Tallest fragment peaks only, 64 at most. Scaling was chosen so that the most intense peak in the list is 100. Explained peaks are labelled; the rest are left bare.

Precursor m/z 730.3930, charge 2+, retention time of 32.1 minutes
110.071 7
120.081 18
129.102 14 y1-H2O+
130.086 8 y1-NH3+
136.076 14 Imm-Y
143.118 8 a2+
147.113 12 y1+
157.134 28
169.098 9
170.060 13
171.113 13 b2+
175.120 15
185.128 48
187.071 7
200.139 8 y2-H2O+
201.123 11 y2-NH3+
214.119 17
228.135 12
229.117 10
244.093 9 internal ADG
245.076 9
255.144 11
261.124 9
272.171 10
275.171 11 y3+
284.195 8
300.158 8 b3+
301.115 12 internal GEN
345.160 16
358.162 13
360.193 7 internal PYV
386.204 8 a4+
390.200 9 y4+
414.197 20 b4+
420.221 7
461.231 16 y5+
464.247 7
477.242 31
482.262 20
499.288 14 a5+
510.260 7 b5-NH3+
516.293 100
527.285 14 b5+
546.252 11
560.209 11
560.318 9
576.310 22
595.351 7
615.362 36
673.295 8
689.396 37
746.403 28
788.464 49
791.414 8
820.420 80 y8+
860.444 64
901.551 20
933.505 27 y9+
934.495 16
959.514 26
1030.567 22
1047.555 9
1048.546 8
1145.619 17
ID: LGENIIPYVADGAK
Conf.: secure, 99%
Next best: none
Modifications: none
Formula: C66H106N16O21
Precursor error: -0.3 ppm
Share of listed intensity explained: 28%
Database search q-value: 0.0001
Protein match: tRNA (32-2'-O)-methyltransferase regulator THADA (THADA, Q6YHU6)
Taxon: Homo sapiens
Looks chimeric with: SDIDEIVLVGGSTR [z=2] - y1+ = 175.12; y4+ = 420.22; y5+ = 477.24; y6+ = 576.31; y7+ = 689.40; y8+ = 788.46; y9+ = 901.55; y11+ = 1145.62

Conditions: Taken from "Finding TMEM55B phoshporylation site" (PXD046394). The biological source of the sample is Homo sapiens. The protein sample was treated with trypsin for digestion. Tandem mass spectra were obtained on Orbitrap Fusion Lumos by means of HCD fragmentation.